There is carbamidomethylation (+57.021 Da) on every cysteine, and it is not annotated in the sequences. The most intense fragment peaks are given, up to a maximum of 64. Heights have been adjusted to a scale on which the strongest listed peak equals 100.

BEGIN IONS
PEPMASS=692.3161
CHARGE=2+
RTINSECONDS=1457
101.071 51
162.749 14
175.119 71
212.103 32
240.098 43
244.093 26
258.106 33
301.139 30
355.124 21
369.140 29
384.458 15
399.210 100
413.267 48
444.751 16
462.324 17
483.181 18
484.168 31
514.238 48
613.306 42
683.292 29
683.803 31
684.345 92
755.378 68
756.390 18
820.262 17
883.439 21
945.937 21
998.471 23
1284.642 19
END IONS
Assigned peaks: 175.119: y1 +R | 399.210: y3 +SH | 514.238: y4 +D | 613.306: y5 +V | 684.345: y6 +A | 755.378: y7 +A | 883.439: y8 +Q | 998.471: y9 +D | 258.106: b2 +QE | 240.098: b2-H2O | 369.140: b3-NH3 | 483.181: b4-H2O | 484.168: b4-NH3 | 101.071: a1 | 683.803: prec-NH3^2 | 244.093: int. QD
Assignment: QEQDQAAVDSHR
Conf.: 0.99
Chemical formula: C54H86N20O23 | Monoisotopic mass: 1382.6175 Da | Mass error: +0.1 ppm | Backbone bonds with an ion: 9 of 11 | Protein's organism: Arabidopsis thaliana | Order taken from the database: Q1-E2, S10-H11

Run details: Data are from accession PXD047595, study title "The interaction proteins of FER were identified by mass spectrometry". Organism: Arabidopsis thaliana. Bead-bound IP proteins denatured in GdmCl, filter-aided (10 kDa) trypsin digestion, C18 StageTip desalting; nano-LC C18 90 min gradient on Q Exactive Plus, top-20 DDA HCD. Sample conditions: genotype: FER-GFP transgenic; treatment: FER-GFP pull-down. The peptides come from proteins digested with trypsin. Acquisition: HCD on Q Exactive Plus.